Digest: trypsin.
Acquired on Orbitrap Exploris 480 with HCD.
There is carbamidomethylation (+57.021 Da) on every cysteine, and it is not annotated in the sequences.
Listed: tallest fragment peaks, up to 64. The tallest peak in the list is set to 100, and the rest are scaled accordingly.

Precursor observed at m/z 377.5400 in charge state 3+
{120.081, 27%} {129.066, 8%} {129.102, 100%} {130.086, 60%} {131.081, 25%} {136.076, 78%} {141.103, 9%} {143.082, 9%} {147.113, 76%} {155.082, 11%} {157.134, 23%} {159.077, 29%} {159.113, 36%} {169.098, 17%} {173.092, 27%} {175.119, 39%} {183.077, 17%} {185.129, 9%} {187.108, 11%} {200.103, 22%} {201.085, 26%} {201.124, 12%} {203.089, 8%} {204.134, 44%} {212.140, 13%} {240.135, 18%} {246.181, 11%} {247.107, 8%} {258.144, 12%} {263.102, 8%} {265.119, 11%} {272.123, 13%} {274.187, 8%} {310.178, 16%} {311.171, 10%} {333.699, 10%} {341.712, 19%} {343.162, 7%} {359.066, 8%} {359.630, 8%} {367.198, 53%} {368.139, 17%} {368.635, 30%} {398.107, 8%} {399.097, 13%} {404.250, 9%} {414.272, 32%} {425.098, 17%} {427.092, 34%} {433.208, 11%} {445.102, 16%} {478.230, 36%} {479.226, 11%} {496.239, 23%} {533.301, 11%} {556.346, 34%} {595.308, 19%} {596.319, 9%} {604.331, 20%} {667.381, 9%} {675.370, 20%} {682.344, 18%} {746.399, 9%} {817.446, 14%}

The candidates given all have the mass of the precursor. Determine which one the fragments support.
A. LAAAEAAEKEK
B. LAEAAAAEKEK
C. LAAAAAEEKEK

Which one? B, LAEAAAAEKEK. For the b and y ions, the match counts are 6 for A, 8 for B and 4 for C.

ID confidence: near certain
Matched peaks: 129.102 -> y1-H2O+; 130.086 -> y1-NH3+; 147.113 -> y1+; 157.134 -> a2+; 185.129 -> b2+; 258.144 -> y2-H2O+; 272.123 -> internal AEA; 343.162 -> internal AEAA; 367.198 -> b4-H2O+; 404.250 -> y3+; 533.301 -> y4+; 604.331 -> y5+; 675.370 -> y6+; 746.399 -> y7+; 817.446 -> y8+